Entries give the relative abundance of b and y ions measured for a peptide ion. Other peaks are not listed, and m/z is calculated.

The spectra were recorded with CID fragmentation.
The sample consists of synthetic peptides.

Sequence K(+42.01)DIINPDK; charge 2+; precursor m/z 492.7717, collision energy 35
147.113 4 y1
262.140 4 y2
286.140 54 b2
359.193 100 y3
399.224 87 b3
473.235 76 y4
512.308 26 b4
586.320 80 y5
626.351 48 b5
699.404 94 y6
723.404 2 b6
814.430 23 y7
838.430 14 b7

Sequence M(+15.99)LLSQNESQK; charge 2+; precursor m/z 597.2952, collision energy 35
261.127 25 b2
275.171 1 y2
362.203 11 y3
374.211 45 b3
461.243 5 b4
467.235 3 y8(2+)
491.246 5 y4
589.301 25 b5
605.289 11 y5
703.344 2 b6
733.348 14 y6
820.380 100 y7
832.387 6 b7
919.419 1 b8
933.464 52 y8
1046.548 2 y9
1047.478 5 b9

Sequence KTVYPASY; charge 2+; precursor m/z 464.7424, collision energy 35
182.081 45 y1
230.150 2 b2
246.644 2 b4(2+)
269.113 51 y2
329.218 22 b3
330.689 2 b6(2+)
340.150 3 y3
374.205 8 b7(2+)
437.203 98 y4
492.282 100 b4
589.334 4 b5
600.266 33 y5
660.372 70 b6
699.335 2 y6
747.404 89 b7

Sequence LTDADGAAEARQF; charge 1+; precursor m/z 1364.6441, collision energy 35
521.283 13 y4
792.400 1 y7
849.421 100 y8
964.448 2 y9
1035.485 49 y10
1071.506 6 b11
1150.512 4 y11
1199.565 3 b12

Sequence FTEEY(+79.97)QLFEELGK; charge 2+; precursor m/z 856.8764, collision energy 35
249.123 2 b2
317.218 21 y3
378.166 3 b3
418.232 1 y7(2+)
446.261 34 y4
482.261 3 y8(2+)
507.209 12 b4
575.304 82 y5
603.776 6 y9(2+)
668.297 5 y10(2+)
722.372 96 y6
732.818 44 y11(2+)
750.238 27 b5
783.342 34 y12(2+)
835.456 100 y7
878.297 20 b6
963.515 40 y8
991.381 42 b7
1138.449 33 b8
1206.544 39 y9
1267.492 20 b9
1335.587 39 y10
1396.534 24 b10
1464.629 7 y11
1509.619 27 b11
1565.677 1 y12
1566.640 8 b12

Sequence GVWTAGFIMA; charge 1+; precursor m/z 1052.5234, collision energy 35
515.261 5 b5
609.307 3 y6
710.354 5 y7
719.351 24 b7
832.435 91 b8
896.433 9 y8
963.476 100 b9

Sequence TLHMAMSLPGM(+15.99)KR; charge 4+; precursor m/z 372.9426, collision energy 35
175.119 6 y1
215.139 4 b2
239.807 1 y6(3+)
242.123 5 b4(2+)
254.139 4 y4(2+)
268.818 8 y7(3+)
277.641 6 b5(2+)
303.214 61 y2
312.498 5 y8(3+)
336.177 4 y9(3+)
343.162 6 b6(2+)
352.198 32 b3
359.207 22 y6(2+)
379.857 5 y10(3+)
386.678 1 b7(2+)
402.723 56 y7(2+)
425.544 69 y11(3+)
438.884 1 b12(3+)
443.220 3 b8(2+)
450.249 19 y3
463.238 100 y12(3+)
468.244 64 y8(2+)
483.238 3 b4
503.762 26 y9(2+)
507.271 3 y4
554.276 12 b5
569.282 9 y10(2+)
604.324 12 y5

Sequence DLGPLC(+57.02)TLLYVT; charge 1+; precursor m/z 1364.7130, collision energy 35
656.307 1 b6
757.355 1 b7
869.444 1 y7
870.439 9 b8
983.523 22 b9
1079.581 2 y9
1136.602 9 y10
1146.586 48 b10
1245.655 100 b11